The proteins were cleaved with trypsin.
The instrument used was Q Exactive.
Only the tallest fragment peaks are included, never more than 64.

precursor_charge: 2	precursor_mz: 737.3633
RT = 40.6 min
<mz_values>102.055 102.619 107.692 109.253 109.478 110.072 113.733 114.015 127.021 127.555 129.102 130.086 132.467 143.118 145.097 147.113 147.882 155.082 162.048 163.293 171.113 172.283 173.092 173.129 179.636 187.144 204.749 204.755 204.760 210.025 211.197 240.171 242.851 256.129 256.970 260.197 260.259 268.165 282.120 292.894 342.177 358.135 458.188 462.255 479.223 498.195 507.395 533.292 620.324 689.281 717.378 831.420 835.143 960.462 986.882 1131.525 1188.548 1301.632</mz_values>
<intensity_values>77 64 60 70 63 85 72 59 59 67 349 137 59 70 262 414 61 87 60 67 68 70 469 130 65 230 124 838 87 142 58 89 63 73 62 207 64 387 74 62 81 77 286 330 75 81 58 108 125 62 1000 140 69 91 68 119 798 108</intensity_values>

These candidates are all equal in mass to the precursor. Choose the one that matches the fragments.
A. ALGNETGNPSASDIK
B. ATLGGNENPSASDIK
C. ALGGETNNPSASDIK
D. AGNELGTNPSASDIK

ATLGGNENPSASDIK, option B. b and y ions that find a matching peak: 7 for A, 12 for B, 7 for C and 7 for D.

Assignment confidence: 0.99
Peaks accounted for: 102.055 [Imm-E], 129.102 [y1-H2O], 130.086 [y1-NH3], 143.118 [int(LG-CO)], 145.097 [a2], 147.113 [y1], 155.082 [b2-H2O], 171.113 [int(LG)], 173.092 [b2], 256.129 [int(PSA)], 260.197 [y2], 268.165 [b3-H2O], 342.177 [int(LGGN)], 358.135 [int(NEN)], 458.188 [int(PSASD)], 462.255 [y4], 533.292 [y5], 620.324 [y6], 717.378 [y7], 831.420 [y8], 960.462 [y9], 1131.525 [y11], 1188.548 [y12], 1301.632 [y13]